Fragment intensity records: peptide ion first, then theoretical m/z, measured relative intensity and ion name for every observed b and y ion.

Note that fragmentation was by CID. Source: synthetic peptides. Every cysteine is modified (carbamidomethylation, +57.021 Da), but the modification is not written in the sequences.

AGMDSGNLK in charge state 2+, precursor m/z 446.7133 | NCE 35
129.066 6 b2+
147.113 12 y1+
216.134 2 y4++
260.106 46 b3+
260.197 46 y2+
317.164 2 y6++
374.240 20 y3+
375.133 40 b4+
382.684 89 y7++
411.195 21 y8++
431.261 32 y4+
462.165 9 b5+
518.293 50 y5+
519.187 16 b6+
633.230 100 b7+
633.320 100 y6+
746.314 14 b8+
764.361 28 y7+
821.382 15 y8+

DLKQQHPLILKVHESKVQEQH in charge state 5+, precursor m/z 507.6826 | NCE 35
156.077 5 y1+
179.110 1 b3++
207.093 1 y3++
229.118 2 b2+
243.140 1 b4++
250.801 1 b6+++
271.122 1 y4++
283.152 1 b7+++
284.135 1 y2+
320.656 1 y5++
320.847 1 b8+++
357.213 1 b3+
358.542 1 b9+++
374.516 7 y9+++
375.698 6 b6++
384.704 1 y6++
396.236 1 b10+++
407.539 5 y10+++
413.178 3 y3+
424.225 1 b7++
428.220 5 y7++
450.237 1 y11+++
471.957 2 b12+++
480.767 2 b8++
485.272 100 b4+
487.932 6 y12+++
525.626 5 y13+++
537.309 2 b9++
541.237 25 y4+
560.658 1 b14+++
561.270 4 y9++
563.321 10 y14+++
589.669 5 b15+++
593.851 4 b10++
610.805 2 y10++
613.330 3 b5+
632.367 1 b16+++
640.305 2 y5+
641.358 2 y16+++
657.898 4 b11++
665.390 1 b17+++
674.852 5 y11++
684.045 3 y17+++
707.432 2 b12++
726.731 1 y18+++
731.394 5 y12++
750.389 10 b6+
751.090 6 b19+++
768.400 1 y6+
769.429 1 y19+++
775.962 1 b13++
787.936 5 y13++
840.483 1 b14++
844.478 1 y14++
847.442 1 b7+
855.432 1 y7+
883.999 1 b15++
893.005 1 y15++
948.047 1 b16++
960.526 1 b8+
961.534 1 y16++
984.474 1 y8+
1025.563 1 y17++
1073.610 1 b9+
1089.593 1 y18++
1121.533 1 y9+
1186.694 1 b10+
1220.602 1 y10+

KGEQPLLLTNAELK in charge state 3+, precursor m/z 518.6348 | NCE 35
147.113 1 y1+
158.087 1 b3++
186.124 1 b2+
195.123 1 y3++
222.116 1 b4++
260.197 19 y2+
270.642 29 b5++
287.663 1 y5++
315.166 3 b3+
327.184 55 b6++
338.187 18 y6++
383.727 50 b7++
389.239 6 y3+
394.729 55 y7++
440.269 73 b8++
443.225 38 b4+
460.277 12 y4+
490.792 38 b9++
540.278 14 b5+
547.814 10 b10++
556.340 4 y10++
574.320 41 y5+
583.332 16 b11++
620.369 1 y11++
647.854 13 b12++
653.362 62 b6+
675.367 100 y6+
704.396 44 b13++
713.401 2 y13++
766.446 62 b7+
788.451 64 y7+
879.530 11 b8+
901.535 32 y8+
980.578 1 b9+
1014.619 1 y9+
1094.620 1 b10+
1111.672 1 y10+
1165.658 1 b11+
1294.700 1 b12+

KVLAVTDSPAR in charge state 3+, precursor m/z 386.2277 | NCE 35
114.589 1 b2++
171.131 2 b3++
172.108 9 y3++
175.119 4 y1+
206.650 4 b4++
215.624 11 y4++
228.171 2 b2+
246.156 6 y2+
256.184 14 b5++
273.138 14 y5++
306.708 63 b6++
323.661 34 y6++
341.255 10 b3+
343.209 38 y3+
364.221 24 b7++
407.737 35 b8++
408.714 19 y8++
412.292 35 b4+
430.241 34 y4+
456.263 5 b9++
465.256 1 y9++
491.782 1 b10++
511.360 100 b5+
514.790 2 y10++
545.268 37 y5+
612.408 17 b6+
646.315 7 y6+
727.435 7 b7+
745.384 1 y7+
814.467 2 b8+
816.421 1 y8+

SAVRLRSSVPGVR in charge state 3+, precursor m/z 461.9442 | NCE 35
159.076 4 b2+
166.108 1 y3++
175.119 18 y1+
214.634 11 y4++
258.145 1 b3+
264.169 2 y5++
274.187 2 y2+
331.209 6 y3+
342.219 29 b6++
351.201 4 y7++
385.735 7 b7++
414.246 8 b4+
428.262 66 y4+
429.251 27 y8++
478.785 8 b9++
485.793 14 y9++
527.312 10 b10++
527.330 10 y5+
555.823 53 b11++
563.844 3 y10++
605.357 100 b12++
613.378 4 y11++
614.362 27 y6+
683.431 4 b6+
701.394 16 y7+
770.463 1 b7+
857.495 1 y8+
956.564 1 b9+
1053.616 1 b10+
1110.638 1 b11+

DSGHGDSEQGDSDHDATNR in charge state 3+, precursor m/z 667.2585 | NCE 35
289.162 1 y2+
357.170 30 y6++
390.210 6 y3+
397.147 20 b4+
414.683 3 y7++
454.168 10 b5+
457.168 2 b9++
458.199 22 y8++
461.247 30 y4+
515.713 3 y9++
544.224 9 y10++
569.195 14 b6+
576.274 27 y5+
586.708 4 b12++
608.253 9 y11++
644.221 6 b13++
713.333 13 y6+
716.290 31 y13++
770.264 16 b15++
773.804 14 y14++
785.270 13 b8+
802.314 100 y15++
805.783 5 b16++
828.359 6 y7+
856.307 6 b17++
870.844 3 y16++
913.328 6 b9+
915.391 7 y8+
970.350 8 b10+
1030.418 1 y9+
1085.377 8 b11+
1087.440 10 y10+
1172.409 2 b12+
1215.499 1 y11+
1287.436 6 b13+
1424.495 1 b14+